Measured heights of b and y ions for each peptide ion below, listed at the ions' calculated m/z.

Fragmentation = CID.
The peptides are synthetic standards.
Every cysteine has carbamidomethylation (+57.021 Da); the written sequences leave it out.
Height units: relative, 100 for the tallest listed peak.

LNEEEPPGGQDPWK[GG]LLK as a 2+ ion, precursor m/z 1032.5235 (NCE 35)
> 1804.850 1 (b15)
> 1691.766 2 (b14)
> 1578.828 2 (y13)
> 1449.628 53 (b13)
> 1352.732 11 (y11)
> 1255.679 5 (y10)
> 1198.658 3 (y9)
> 1166.496 8 (b11)
> 1141.636 6 (y8)
> 1051.469 2 (b10)
> 1013.578 7 (y7)
> 975.981 6 (y16²⁺)
> 959.471 2 (b16²⁺)
> 923.411 2 (b9)
> 918.960 4 (y15²⁺)
> 902.929 2 (b15²⁺)
> 898.551 30 (y6)
> 866.389 2 (b8)
> 854.439 3 (y14²⁺)
> 809.368 1 (b7)
> 789.917 1 (y13²⁺)
> 725.396 100 (y12²⁺)
> 712.315 1 (b6)
> 676.870 4 (y11²⁺)
> 615.262 8 (b5)
> 486.219 1 (b4)
> 373.281 3 (y3)

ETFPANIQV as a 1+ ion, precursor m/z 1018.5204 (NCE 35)
> 901.441 40 (b8)
> 788.430 30 (y7)
> 773.383 48 (b7)
> 660.299 8 (b6)
> 641.362 100 (y6)
> 544.309 1 (y5)
> 473.272 4 (y4)

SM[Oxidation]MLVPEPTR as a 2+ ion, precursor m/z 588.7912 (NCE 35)
> 942.508 11 (y8)
> 811.467 7 (y7)
> 804.363 4 (b7)
> 698.383 21 (y6)
> 599.315 100 (y5)
> 578.268 58 (b5)
> 502.262 4 (y4)
> 479.199 14 (b4)
> 373.219 5 (y3)
> 366.115 7 (b3)
> 235.075 4 (b2)
> 175.119 2 (y1)

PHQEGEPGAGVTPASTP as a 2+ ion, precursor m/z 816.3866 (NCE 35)
> 1415.655 3 (b15)
> 1397.654 2 (y15)
> 1328.623 4 (b14)
> 1160.533 38 (b12)
> 1140.553 3 (y13)
> 1059.485 29 (b11)
> 954.489 47 (y11)
> 903.396 13 (b9)
> 832.358 2 (b8)
> 800.415 4 (y9)
> 775.337 4 (b7)
> 767.860 9 (y16²⁺)
> 758.855 100 (b16²⁺)
> 729.378 4 (y8)
> 708.331 24 (b15²⁺)
> 678.284 56 (b6)
> 672.356 1 (y7)
> 664.815 17 (b14²⁺)
> 629.297 1 (b13²⁺)
> 580.770 4 (b12²⁺)
> 573.288 14 (y6)
> 492.220 2 (b4)
> 472.240 16 (y5)

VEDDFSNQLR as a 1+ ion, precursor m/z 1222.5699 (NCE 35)
> 1123.501 1 (y9)
> 1048.458 2 (b9)
> 994.459 27 (y8)
> 935.374 2 (b8)
> 879.432 68 (y7)
> 764.405 100 (y6)
> 617.337 2 (y5)
> 530.305 2 (y4)

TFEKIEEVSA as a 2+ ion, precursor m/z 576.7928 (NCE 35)
> 1063.531 2 (b9)
> 976.499 94 (b8)
> 904.462 32 (y8)
> 877.430 26 (b7)
> 775.420 7 (y7)
> 748.388 39 (b6)
> 647.325 3 (y6)
> 619.345 11 (b5)
> 534.241 5 (y5)
> 532.269 100 (b9²⁺)
> 506.261 4 (b4)
> 488.753 30 (b8²⁺)
> 452.735 3 (y8²⁺)
> 439.219 3 (b7²⁺)
> 405.198 16 (y4)
> 378.166 3 (b3)
> 276.155 7 (y3)
> 249.123 19 (b2)
> 177.087 20 (y2)

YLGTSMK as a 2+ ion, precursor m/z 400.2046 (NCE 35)
> 636.339 7 (y6)
> 523.254 100 (y5)
> 466.233 1 (y4)
> 278.153 5 (y2)
> 277.155 33 (b2)

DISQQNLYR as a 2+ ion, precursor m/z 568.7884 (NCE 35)
> 962.458 9 (b8)
> 908.458 70 (y7)
> 821.426 13 (y6)
> 799.394 15 (b7)
> 693.368 39 (y5)
> 686.310 5 (b6)
> 565.309 1 (y4)
> 511.275 21 (y8²⁺)
> 454.733 100 (y7²⁺)
> 451.266 10 (y3)
> 444.209 4 (b4)
> 411.217 5 (y6²⁺)
> 338.182 36 (y2)
> 316.150 5 (b3)
> 229.118 17 (b2)
> 175.119 6 (y1)

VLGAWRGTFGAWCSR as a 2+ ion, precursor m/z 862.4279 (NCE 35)
> 1549.737 15 (b14)
> 1462.705 8 (b13)
> 1302.674 22 (b12)
> 1197.558 3 (y10)
> 1116.595 33 (b11)
> 1045.558 8 (b10)
> 1041.457 100 (y9)
> 988.536 15 (b9)
> 984.436 17 (y8)
> 883.388 20 (y7)
> 841.468 8 (b8)
> 812.894 17 (y14²⁺)
> 775.372 13 (b14²⁺)
> 756.352 22 (y13²⁺)
> 740.420 7 (b7)
> 736.320 30 (y6)
> 731.856 15 (b13²⁺)
> 727.841 17 (y12²⁺)
> 692.322 12 (y11²⁺)
> 683.399 27 (b6)
> 679.298 15 (y5)
> 651.841 3 (b12²⁺)
> 608.261 23 (y4)
> 599.283 3 (y10²⁺)
> 558.801 3 (b11²⁺)
> 527.298 5 (b5)
> 523.283 3 (b10²⁺)
> 521.232 5 (y9²⁺)
> 492.721 5 (y8²⁺)
> 442.198 3 (y7²⁺)
> 422.182 7 (y3)
> 421.238 2 (b8²⁺)
> 341.218 3 (b4)
> 270.181 5 (b3)
> 262.151 3 (y2)

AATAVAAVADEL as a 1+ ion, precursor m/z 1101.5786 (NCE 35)
> 1030.542 4 (y11)
> 970.484 100 (b11)
> 959.504 3 (y10)
> 841.441 22 (b10)
> 787.420 3 (y8)
> 726.414 28 (b9)
> 688.351 7 (y7)
> 655.377 43 (b8)
> 617.314 5 (y6)
> 556.309 21 (b7)
> 546.277 2 (y5)
> 485.272 5 (b6)
> 414.235 2 (b5)

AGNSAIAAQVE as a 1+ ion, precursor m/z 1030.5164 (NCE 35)
> 902.458 2 (y9)
> 883.463 100 (b10)
> 788.415 1 (y8)
> 784.395 36 (b9)
> 656.336 15 (b8)
> 630.346 3 (y6)
> 585.299 5 (b7)
> 517.262 5 (y5)
> 514.262 4 (b6)

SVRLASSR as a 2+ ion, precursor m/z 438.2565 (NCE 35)
> 701.394 36 (b7)
> 689.405 1 (y6)
> 614.362 24 (b6)
> 533.304 93 (y5)
> 527.330 31 (b5)
> 456.293 6 (b4)
> 420.220 100 (y4)
> 394.741 9 (y7²⁺)
> 351.201 3 (b7²⁺)
> 349.183 23 (y3)
> 345.206 14 (y6²⁺)
> 343.209 30 (b3)
> 307.685 3 (b6²⁺)
> 262.151 6 (y2)
> 228.650 1 (b4²⁺)
> 210.614 3 (y4²⁺)
> 187.108 17 (b2)
> 175.119 31 (y1)